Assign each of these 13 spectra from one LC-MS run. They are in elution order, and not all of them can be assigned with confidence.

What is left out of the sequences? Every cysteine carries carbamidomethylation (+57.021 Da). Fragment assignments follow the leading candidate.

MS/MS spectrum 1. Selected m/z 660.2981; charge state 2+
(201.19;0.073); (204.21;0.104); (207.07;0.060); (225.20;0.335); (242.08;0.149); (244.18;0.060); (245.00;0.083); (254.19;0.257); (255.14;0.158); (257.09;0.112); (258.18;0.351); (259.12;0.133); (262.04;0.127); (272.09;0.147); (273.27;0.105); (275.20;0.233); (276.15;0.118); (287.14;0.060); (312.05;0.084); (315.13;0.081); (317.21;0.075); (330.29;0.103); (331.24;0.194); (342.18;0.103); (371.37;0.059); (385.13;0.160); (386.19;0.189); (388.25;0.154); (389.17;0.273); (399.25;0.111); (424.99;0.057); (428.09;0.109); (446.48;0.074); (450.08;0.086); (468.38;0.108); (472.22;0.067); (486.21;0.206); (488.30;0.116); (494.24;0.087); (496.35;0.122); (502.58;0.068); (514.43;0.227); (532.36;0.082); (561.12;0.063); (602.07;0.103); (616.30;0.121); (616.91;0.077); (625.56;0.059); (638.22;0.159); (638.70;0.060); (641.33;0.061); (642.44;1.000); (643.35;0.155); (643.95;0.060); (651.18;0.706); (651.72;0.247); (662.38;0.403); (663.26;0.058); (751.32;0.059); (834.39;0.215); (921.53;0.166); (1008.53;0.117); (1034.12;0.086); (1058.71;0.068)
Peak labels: {"207.07": "b2-H2O", "225.20": "b2", "244.18": "y2-H2O", "262.04": "y2", "312.05": "b3", "399.25": "b4", "486.21": "b5", "494.24": "y4", "638.22": "y6", "651.18": "p-H2O++", "751.32": "b8-H2O", "834.39": "y8", "921.53": "y9", "1008.53": "y10", "1058.71": "b11"}
Interpretation: HSSSSPVSGTMDK
Confidence in the match: 99%
Mods: none
Theoretical neutral mass: 1318.5823 Da
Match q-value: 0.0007
Precursor neutral mass: 1318.582 Da

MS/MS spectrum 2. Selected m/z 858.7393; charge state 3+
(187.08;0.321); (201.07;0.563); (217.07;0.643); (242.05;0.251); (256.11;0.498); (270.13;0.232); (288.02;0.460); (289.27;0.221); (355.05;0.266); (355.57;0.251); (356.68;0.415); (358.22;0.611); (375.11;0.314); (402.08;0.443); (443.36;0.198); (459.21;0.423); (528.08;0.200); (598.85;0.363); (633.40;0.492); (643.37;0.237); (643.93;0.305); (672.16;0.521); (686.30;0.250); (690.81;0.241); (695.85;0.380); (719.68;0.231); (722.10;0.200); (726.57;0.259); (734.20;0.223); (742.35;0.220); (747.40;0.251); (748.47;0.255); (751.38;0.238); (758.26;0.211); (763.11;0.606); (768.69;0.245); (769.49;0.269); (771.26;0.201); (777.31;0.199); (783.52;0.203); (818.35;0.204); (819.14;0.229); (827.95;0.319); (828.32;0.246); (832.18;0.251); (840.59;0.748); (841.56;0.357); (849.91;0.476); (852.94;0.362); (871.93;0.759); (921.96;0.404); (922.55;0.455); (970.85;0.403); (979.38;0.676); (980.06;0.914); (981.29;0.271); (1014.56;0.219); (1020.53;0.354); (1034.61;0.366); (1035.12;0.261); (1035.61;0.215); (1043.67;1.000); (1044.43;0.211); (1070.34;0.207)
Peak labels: {"201.07": "b2", "270.13": "b3-H2O", "288.02": "b3", "358.22": "y3", "459.21": "y4", "633.40": "y6", "643.37": "y12++", "771.26": "y14++", "827.95": "y15++", "832.18": "b8", "921.96": "y17++", "970.85": "b18++", "979.38": "y18++", "1014.56": "b19++ or b10-H2O", "1043.67": "y19++"}
Interpretation: SLSEAQDTSLQQSVSQNHSSTPNK via the M+1 peak
Confidence in the match: 80%
Precursor neutral mass: 2573.196 Da (M+1 peak)

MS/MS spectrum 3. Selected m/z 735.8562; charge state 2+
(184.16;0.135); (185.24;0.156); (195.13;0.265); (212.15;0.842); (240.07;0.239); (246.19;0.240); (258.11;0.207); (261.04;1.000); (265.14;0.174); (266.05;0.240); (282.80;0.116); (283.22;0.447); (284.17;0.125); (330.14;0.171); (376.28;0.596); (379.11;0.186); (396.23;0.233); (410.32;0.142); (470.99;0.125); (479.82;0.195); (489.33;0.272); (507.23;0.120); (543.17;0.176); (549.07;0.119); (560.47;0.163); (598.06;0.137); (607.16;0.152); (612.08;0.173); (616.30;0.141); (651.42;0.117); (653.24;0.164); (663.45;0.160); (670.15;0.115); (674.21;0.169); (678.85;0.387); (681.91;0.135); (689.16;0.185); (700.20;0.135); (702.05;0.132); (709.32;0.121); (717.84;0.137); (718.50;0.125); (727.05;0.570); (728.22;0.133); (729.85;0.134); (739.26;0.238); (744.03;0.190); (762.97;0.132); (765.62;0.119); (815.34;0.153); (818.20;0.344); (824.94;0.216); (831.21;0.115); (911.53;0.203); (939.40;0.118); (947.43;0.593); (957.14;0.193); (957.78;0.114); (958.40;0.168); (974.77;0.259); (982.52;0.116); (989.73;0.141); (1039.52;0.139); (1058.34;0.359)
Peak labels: {"184.16": "a2", "195.13": "b2-NH3", "212.15": "b2", "261.04": "y2", "265.14": "b3-H2O", "266.05": "b3-NH3", "283.22": "b3", "376.28": "y3", "379.11": "b4-NH3", "396.23": "b4", "489.33": "y4", "507.23": "b5-NH3", "560.47": "y5", "653.24": "b6", "678.85": "y12++", "727.05": "p-H2O++", "818.20": "y7", "911.53": "b8", "947.43": "y8", "982.52": "b9"}
Interpretation: NPALQEEEALN[Deamidated]NK
Confidence in the match: 90%
Could also be: NPALQEEEALNN[Deamidated]K (5%)
These differ only in where the modification sits.
Mods: deamidation on N11
Theoretical neutral mass: 1469.6998 Da
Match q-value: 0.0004
Precursor neutral mass: 1469.698 Da

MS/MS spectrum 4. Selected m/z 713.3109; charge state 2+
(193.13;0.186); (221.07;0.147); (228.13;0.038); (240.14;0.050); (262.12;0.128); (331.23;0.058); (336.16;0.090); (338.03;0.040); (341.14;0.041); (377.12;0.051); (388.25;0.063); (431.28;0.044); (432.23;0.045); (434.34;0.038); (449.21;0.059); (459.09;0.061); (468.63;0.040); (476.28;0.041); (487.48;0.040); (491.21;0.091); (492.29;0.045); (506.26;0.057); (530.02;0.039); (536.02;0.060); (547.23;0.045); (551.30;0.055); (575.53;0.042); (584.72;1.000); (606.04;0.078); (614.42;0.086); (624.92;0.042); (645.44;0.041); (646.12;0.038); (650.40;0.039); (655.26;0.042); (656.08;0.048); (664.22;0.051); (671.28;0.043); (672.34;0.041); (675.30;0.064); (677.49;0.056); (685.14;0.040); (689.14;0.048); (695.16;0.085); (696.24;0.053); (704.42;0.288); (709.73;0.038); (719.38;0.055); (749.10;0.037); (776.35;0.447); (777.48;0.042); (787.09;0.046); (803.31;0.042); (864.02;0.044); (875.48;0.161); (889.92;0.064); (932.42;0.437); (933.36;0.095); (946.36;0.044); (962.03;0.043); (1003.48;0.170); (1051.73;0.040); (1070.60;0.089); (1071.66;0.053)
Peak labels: {"193.13": "a2", "221.07": "b2", "262.12": "y2", "336.16": "b3", "377.12": "y3", "476.28": "b5-H2O", "491.21": "y5", "551.30": "b6", "650.40": "b7", "704.42": "p-H2O++", "719.38": "y7", "776.35": "y8", "777.48": "y8 M+1", "875.48": "y9", "932.42": "y10", "933.36": "y10 M+1", "1003.48": "y11"}
Interpretation: GYDSAGVGLDGGN[Deamidated]DK
Confidence in the match: 98%
Mods: deamidation on N13
Theoretical neutral mass: 1424.6056 Da
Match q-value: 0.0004
Precursor neutral mass: 1424.607 Da

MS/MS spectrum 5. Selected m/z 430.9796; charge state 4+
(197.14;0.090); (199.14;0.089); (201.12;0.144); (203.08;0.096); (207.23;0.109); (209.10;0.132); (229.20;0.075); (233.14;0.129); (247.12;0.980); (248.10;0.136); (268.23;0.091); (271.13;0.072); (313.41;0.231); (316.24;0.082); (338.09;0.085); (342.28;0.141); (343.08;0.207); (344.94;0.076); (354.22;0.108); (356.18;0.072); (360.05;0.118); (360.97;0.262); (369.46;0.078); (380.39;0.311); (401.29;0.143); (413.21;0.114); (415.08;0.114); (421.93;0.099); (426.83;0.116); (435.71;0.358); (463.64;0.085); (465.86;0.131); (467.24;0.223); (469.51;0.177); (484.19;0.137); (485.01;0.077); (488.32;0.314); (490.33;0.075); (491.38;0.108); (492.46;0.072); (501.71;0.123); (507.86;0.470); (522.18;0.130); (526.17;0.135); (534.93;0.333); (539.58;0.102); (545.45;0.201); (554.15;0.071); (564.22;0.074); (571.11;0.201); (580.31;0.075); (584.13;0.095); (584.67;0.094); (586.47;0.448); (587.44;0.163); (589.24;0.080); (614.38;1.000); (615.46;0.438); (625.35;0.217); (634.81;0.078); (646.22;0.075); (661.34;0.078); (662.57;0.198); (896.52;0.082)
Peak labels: {"201.12": "b2", "271.13": "y2-NH3", "313.41": "y5++", "316.24": "b3", "401.29": "y3", "469.51": "y12+++", "484.19": "y8++", "488.32": "y4", "507.86": "y13+++", "534.93": "y9++", "545.45": "y14+++", "554.15": "b5", "584.67": "y10++", "625.35": "y5"}
Interpretation: SLDTHVTN[Deamidated]NLHSIIR
Confidence in the match: 75%
Could also be: SLDTHVTNN[Deamidated]LHSIIR (25%)
These differ only in where the modification sits.
Precursor neutral mass: 1719.889 Da

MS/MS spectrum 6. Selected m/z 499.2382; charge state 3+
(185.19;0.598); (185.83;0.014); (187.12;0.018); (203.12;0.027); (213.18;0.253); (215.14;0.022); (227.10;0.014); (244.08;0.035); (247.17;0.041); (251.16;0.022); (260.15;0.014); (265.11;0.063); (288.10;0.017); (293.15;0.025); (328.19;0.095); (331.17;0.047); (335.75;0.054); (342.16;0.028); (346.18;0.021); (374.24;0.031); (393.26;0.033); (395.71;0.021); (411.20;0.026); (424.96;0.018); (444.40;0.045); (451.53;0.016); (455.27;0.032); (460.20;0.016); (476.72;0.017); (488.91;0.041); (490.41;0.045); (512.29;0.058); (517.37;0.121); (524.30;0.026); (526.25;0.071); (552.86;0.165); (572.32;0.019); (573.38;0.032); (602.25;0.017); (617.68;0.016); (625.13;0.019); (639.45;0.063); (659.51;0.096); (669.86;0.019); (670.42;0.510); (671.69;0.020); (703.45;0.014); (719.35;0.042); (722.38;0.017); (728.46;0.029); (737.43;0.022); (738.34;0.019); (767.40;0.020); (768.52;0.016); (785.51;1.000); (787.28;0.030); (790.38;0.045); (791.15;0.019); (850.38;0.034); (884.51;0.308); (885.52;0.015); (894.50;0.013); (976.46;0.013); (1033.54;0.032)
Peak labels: {"213.18": "y3++", "265.11": "a2", "293.15": "b2", "374.24": "b3-H2O", "395.71": "y6++", "488.91": "y8++", "512.29": "y4", "517.37": "y9++", "552.86": "y10++", "659.51": "y5", "790.38": "y6", "1033.54": "y9"}
Interpretation: EYVAGGEMFSHLR
Confidence in the match: 99%
Mods: none
Theoretical neutral mass: 1494.6925 Da
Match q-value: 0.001
Precursor neutral mass: 1494.693 Da

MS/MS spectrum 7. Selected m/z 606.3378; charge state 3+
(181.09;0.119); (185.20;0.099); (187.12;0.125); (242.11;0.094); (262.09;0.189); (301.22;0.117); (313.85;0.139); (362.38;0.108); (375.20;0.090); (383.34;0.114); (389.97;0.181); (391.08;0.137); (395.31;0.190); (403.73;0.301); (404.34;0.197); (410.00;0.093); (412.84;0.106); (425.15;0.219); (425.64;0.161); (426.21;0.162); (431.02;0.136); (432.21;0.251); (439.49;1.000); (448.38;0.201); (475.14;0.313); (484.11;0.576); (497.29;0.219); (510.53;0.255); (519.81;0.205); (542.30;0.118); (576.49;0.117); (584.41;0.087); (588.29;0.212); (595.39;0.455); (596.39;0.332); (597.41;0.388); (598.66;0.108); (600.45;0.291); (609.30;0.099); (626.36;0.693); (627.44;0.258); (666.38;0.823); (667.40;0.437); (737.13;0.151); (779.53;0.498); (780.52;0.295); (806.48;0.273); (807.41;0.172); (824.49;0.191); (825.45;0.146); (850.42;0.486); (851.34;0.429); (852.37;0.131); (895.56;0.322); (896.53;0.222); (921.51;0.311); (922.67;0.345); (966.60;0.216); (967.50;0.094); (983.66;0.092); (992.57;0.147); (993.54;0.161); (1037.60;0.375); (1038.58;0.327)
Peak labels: {"187.12": "y1-H2O", "484.11": "b11++", "519.81": "b12++", "600.45": "p-H2O+++", "609.30": "b7-H2O", "666.38": "b8-H2O", "667.40": "b8-H2O M+1", "779.53": "y6", "780.52": "y6 M+1", "850.42": "y7", "921.51": "y8"}
Interpretation: GGSRPTAGLVAAARLHPW
Confidence in the match: 80%
Precursor neutral mass: 1815.992 Da

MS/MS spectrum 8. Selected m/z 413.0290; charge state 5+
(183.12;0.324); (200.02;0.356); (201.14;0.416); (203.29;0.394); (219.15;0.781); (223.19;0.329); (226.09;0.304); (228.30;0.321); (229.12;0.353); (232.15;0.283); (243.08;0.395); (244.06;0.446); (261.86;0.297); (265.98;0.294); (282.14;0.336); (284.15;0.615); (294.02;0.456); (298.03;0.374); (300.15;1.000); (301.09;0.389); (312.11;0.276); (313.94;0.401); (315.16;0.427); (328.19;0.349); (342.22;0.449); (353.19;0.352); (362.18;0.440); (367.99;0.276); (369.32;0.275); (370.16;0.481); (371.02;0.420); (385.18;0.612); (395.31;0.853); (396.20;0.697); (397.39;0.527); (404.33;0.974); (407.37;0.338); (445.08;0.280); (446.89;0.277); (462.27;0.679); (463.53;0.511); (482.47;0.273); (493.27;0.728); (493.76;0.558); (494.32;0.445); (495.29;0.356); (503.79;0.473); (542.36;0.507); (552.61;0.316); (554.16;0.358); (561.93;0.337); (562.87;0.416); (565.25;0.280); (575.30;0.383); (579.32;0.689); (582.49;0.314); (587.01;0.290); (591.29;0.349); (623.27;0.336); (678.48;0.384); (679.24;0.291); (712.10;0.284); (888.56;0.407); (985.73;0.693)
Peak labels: {"200.02": "b2", "315.16": "b3", "445.08": "y7++ or b4-NH3", "462.27": "b4", "493.27": "y8++", "561.93": "y9++", "575.30": "b5", "587.01": "b10++", "678.48": "y5", "888.56": "y7", "985.73": "y8"}
Interpretation: KADFILSYHPPIFRPMK via the M+1 peak
Confidence in the match: 99%
Mods: none
Theoretical neutral mass: 2059.1077 Da
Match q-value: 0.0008
Precursor neutral mass: 2060.109 Da (M+1 peak)

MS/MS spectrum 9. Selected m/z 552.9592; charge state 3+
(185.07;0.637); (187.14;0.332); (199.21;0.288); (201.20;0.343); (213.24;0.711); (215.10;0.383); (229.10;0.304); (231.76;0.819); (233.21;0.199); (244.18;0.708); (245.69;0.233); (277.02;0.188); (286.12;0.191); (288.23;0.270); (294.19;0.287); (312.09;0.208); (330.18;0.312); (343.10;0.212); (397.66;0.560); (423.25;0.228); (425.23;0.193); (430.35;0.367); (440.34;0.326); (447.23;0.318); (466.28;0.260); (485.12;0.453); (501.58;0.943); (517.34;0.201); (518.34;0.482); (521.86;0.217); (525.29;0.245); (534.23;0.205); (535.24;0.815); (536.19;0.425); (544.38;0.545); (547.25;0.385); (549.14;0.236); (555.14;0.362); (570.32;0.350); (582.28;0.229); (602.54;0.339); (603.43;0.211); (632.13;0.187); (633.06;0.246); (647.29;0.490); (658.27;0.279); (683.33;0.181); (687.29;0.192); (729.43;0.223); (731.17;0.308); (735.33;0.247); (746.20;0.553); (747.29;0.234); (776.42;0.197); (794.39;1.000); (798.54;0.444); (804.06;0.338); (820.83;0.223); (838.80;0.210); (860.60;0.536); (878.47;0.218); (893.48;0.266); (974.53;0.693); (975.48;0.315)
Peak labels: {"213.24": "b2", "244.18": "y2", "430.35": "y4 or y8++", "501.58": "y5", "544.38": "y10++", "547.25": "p-H2O+++", "570.32": "b6", "632.13": "y6", "683.33": "b7", "687.29": "y13++", "729.43": "y7-NH3", "746.20": "y7", "747.29": "y7 M+1", "798.54": "b8", "974.53": "y9", "975.48": "y9 M+1"}
Interpretation: VLAGQTLDINMAGEPK
Confidence in the match: 99%
Mods: none
Theoretical neutral mass: 1655.8553 Da
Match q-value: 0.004
Precursor neutral mass: 1655.856 Da

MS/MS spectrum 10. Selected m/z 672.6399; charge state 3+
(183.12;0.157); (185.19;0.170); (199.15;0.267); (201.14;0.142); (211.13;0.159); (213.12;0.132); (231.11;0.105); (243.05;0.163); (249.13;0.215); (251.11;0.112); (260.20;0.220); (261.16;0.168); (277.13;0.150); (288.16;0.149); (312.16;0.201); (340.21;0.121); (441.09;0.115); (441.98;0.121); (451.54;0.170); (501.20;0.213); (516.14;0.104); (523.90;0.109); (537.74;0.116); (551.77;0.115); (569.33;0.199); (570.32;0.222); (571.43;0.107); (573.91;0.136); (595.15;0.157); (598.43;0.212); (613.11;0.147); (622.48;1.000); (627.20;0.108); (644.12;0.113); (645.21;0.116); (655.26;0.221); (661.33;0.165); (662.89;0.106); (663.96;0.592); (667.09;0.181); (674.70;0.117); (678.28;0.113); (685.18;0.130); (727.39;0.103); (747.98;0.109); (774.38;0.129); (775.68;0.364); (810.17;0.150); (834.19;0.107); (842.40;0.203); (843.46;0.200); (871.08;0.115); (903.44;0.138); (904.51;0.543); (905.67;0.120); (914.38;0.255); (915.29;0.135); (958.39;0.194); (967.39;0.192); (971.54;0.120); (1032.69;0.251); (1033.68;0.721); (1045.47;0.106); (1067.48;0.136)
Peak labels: {"288.16": "y2", "551.77": "y8++", "569.33": "b5", "598.43": "y4", "645.21": "b11++", "727.39": "y5", "842.40": "y6", "914.38": "b8", "915.29": "b8 M+1", "971.54": "y7", "1045.47": "b9"}
Interpretation: RGEIIDN[Deamidated]DMEDEFYLR
Confidence in the match: 65%
Could also be: R[Deamidated]GEIIDNDMEDEFYLR (10%)
These differ only in where the modification sits.
Precursor neutral mass: 2014.898 Da

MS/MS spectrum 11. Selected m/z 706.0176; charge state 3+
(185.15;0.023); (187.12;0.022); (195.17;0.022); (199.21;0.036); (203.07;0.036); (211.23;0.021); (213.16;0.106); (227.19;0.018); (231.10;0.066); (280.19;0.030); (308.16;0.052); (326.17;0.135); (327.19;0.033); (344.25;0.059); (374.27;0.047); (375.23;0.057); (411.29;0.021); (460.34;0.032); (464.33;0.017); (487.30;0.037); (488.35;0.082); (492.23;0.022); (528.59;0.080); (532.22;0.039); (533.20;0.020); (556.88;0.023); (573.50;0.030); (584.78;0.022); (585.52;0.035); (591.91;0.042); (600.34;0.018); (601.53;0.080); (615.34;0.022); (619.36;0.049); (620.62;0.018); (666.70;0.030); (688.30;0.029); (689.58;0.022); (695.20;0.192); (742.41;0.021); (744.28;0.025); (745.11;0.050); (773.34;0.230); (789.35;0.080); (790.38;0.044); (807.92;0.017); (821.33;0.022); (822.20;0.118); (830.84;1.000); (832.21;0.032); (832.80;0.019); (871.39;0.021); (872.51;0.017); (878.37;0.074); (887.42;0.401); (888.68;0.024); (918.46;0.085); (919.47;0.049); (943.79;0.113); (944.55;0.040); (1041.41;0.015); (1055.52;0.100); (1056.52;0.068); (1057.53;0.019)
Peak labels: {"203.07": "a2", "213.16": "b2-H2O", "231.10": "b2", "326.17": "b3-H2O", "344.25": "b3", "528.59": "y9++", "532.22": "y4", "584.78": "y10++", "619.36": "y5", "695.20": "y12++", "773.34": "y14++", "789.35": "y7", "790.38": "y7 M+1", "822.20": "y15-NH3++", "830.84": "y15++", "887.42": "y16++", "918.46": "y8", "919.47": "y8 M+1", "943.79": "y17++", "1055.52": "y9", "1056.52": "y9 M+1"}
Interpretation: ETLLN[Deamidated]GVGYLHEGLSPMER
Confidence in the match: 90%
Mods: deamidation on N5
Theoretical neutral mass: 2115.0307 Da
Precursor neutral mass: 2115.031 Da

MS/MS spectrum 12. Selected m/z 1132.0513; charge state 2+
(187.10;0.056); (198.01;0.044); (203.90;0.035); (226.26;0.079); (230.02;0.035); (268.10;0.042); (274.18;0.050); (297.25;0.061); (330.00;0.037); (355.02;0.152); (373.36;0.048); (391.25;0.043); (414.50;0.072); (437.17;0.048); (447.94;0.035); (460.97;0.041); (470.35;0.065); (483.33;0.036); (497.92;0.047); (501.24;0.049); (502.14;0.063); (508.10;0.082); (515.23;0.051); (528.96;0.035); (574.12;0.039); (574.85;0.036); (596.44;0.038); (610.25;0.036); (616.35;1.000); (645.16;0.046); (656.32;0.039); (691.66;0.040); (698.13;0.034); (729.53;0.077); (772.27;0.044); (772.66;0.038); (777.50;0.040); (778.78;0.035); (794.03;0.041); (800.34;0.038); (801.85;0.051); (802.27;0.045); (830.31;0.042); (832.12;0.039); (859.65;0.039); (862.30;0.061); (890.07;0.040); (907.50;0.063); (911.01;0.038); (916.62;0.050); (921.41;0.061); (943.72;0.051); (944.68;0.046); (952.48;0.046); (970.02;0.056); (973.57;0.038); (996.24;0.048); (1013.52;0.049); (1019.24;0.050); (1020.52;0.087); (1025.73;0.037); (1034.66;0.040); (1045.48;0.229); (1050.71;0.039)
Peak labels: {"391.25": "y3", "501.24": "y4-H2O", "616.35": "y5", "729.53": "y6", "921.41": "b8", "1020.52": "b9", "1045.48": "y9"}
Interpretation: IN[Deamidated]NACFEAVVVTNTIPQEDK
Confidence in the match: 55%
Could also be: INN[Deamidated]ACFEAVVVTNTIPQEDK (40%)
These differ only in where the modification sits.
Precursor neutral mass: 2262.088 Da

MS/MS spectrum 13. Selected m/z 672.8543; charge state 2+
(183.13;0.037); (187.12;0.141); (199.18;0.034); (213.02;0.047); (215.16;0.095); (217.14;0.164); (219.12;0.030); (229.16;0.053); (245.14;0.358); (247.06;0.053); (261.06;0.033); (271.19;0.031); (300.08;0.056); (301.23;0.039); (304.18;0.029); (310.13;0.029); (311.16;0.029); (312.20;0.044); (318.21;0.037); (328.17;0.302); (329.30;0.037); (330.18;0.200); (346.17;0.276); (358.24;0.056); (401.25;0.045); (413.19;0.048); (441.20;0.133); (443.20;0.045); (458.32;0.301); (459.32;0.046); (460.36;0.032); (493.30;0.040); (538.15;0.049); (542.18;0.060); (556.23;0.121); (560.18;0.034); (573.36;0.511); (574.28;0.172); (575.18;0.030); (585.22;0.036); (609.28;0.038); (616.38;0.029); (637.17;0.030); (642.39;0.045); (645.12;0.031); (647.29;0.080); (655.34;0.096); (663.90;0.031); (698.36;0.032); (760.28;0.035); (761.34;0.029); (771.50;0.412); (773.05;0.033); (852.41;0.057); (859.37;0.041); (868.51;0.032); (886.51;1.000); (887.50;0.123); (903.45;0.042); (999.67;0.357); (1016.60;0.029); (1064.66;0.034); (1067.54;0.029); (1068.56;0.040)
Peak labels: {"217.14": "a2", "245.14": "b2", "271.19": "y2-NH3", "318.21": "a3", "328.17": "b3-H2O", "346.17": "b3", "401.25": "y3", "441.20": "b4-H2O", "458.32": "y4", "556.23": "b5-H2O", "573.36": "y5", "574.28": "b5", "575.18": "b5 M+1", "655.34": "b6-H2O", "663.90": "p-H2O++", "771.50": "y7", "868.51": "y8-H2O", "886.51": "y8", "999.67": "y9"}
Interpretation: DETLDVVN[Deamidated]GLLR
Confidence in the match: 99%
Mods: deamidation on N8
Theoretical neutral mass: 1343.6933 Da
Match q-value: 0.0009
Precursor neutral mass: 1343.694 Da

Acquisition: The sample was sourced from Mus musculus. Conditions of this sample: material: oncogene-expressing (E1A, HRas G12V) mouse embryonic fibroblasts; genotype: control shRNA (Renilla); medium: DMEM with 10% FBS. Protease for the digest: trypsin. The peptide ions were fragmented by HCD; the mass spectrometer was Orbitrap Eclipse. Expect fragment mass errors of up to 0.5 m/z.